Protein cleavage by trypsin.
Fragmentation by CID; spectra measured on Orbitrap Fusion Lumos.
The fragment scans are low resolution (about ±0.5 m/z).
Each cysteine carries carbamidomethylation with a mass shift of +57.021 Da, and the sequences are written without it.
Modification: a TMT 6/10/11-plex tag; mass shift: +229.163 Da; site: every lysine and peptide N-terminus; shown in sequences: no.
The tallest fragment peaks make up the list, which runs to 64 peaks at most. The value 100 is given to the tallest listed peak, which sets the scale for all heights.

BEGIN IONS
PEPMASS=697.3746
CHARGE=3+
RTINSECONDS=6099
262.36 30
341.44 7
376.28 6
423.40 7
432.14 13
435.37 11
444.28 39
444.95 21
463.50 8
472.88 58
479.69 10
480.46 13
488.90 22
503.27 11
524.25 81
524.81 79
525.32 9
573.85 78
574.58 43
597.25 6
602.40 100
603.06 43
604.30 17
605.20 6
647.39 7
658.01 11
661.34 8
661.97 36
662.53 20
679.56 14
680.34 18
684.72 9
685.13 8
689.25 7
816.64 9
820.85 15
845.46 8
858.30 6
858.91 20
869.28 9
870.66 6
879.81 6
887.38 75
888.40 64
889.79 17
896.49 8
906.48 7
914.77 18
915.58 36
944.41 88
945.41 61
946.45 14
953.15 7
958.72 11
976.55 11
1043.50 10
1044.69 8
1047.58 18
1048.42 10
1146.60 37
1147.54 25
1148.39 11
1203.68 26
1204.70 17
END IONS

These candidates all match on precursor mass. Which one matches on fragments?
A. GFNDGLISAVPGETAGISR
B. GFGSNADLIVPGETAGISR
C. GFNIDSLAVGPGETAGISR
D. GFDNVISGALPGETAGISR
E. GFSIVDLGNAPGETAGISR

Pick C, GFNIDSLAVGPGETAGISR. Number of matched b and y ions: 8 for A, 7 for B, 15 for C, 7 for D and 10 for E.

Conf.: 99%
Fragment matches: 503.27 -> y(5); 604.30 -> y(6); 887.38 -> y(9); 444.28 -> y(9)^2; 944.41 -> y(10); 472.88 -> y(10)^2; 1043.50 -> y(11); 658.01 -> y(14)^2; 661.34 -> b(4); 976.55 -> b(7); 488.90 -> b(7)^2; 1047.58 -> b(8); 1146.60 -> b(9); 573.85 -> b(9)^2; 1203.68 -> b(10); 602.40 -> b(10)^2; 679.56 -> b(12)^2; 858.91 -> b(16)^2; 958.72 -> b(18)^2; 435.37 -> y(9)-H2O^2; 845.46 -> b(6)-H2O; 432.14 -> y(4) or b(6)^2; 605.20 -> y(6) M+1; 945.41 -> y(10) M+1; 1044.69 -> y(11) M+1; 1048.42 -> b(8) M+1; 1147.54 -> b(9) M+1; 1204.70 -> b(10) M+1